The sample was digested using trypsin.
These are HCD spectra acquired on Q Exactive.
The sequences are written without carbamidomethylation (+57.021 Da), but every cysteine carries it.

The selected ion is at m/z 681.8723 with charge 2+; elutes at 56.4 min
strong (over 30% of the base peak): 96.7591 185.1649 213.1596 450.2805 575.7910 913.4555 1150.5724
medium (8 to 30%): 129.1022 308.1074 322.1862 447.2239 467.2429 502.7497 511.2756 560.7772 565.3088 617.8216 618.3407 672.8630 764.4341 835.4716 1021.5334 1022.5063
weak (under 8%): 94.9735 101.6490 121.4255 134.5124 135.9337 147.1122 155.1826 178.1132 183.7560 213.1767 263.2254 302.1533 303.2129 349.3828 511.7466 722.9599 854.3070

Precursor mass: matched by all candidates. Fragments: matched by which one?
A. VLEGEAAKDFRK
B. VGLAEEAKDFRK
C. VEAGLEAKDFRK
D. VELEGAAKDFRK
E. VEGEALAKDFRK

Answer: A (VLEGEAAKDFRK). Matched ions (b and y): 12 for A, 7 for B, 6 for C, 9 for D and 6 for E.

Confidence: 0.99
Marked peaks:
129.1022	y1-H2O
147.1122	y1
185.1649	a2
213.1596	b2
303.2129	y2
450.2805	y3
502.7497	y9-NH3^2
511.2756	y9^2
565.3088	y4
575.7910	y10^2
672.8630	precursor-H2O^2
764.4341	y6
835.4716	y7
913.4555	b9
1021.5334	y9
1150.5724	y10